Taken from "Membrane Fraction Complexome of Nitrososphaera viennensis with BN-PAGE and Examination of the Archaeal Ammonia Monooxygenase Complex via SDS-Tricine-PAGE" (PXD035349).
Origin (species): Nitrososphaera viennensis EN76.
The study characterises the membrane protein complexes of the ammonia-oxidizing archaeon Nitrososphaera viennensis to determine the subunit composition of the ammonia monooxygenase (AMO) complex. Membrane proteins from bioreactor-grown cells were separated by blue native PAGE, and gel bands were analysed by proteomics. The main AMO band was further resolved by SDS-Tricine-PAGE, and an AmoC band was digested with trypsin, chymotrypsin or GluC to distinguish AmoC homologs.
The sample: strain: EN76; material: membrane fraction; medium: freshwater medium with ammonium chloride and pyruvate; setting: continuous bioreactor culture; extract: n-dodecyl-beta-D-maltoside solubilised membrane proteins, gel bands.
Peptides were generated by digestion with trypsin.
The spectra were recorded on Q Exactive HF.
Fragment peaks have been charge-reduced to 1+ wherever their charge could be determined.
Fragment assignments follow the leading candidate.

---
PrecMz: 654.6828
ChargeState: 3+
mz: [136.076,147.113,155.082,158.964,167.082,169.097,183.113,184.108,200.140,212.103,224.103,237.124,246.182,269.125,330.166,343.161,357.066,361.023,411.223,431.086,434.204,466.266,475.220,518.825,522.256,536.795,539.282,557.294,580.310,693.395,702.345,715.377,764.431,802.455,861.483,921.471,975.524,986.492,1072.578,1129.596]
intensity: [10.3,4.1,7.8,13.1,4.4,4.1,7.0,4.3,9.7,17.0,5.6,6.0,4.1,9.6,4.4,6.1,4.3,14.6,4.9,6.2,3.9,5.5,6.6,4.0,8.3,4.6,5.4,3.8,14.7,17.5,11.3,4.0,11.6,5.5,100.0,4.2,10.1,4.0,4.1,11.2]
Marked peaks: 147.113 -> y1 | 246.182 -> y2 | 466.266 -> y4 | 580.310 -> y5 | 693.395 -> y6 | 764.431 -> y7 | 861.483 -> y8 | 975.524 -> y9 | 1072.578 -> y10 | 536.795 -> y10++ | 1129.596 -> y11 | 343.161 -> b3 | 557.294 -> b5 | 539.282 -> b5-H2O | 702.345 -> b6-H2O | 200.140 -> a2 | 155.082 -> internal GP | 169.097 -> internal PA | 184.108 -> internal PN-CO | 212.103 -> internal PN | 269.125 -> internal GPN | 330.166 -> internal DIT | 434.204 -> internal NGYV | 136.076 -> immonium Y
Likeliest peptide: QVDITYIGPNPAINGYVK
Certainty: firm, 99%
Next best: -
PTMs: none
Theoretical neutral mass: 1961.0258 Da
Error: +0.4 ppm
Share of listed intensity explained: 74%
Bond coverage: 12 of 17
Observed mass: 1961.027 Da
Order not shown by the fragments: Q1-D3, I4-T5, Y6-I7, G15-Y16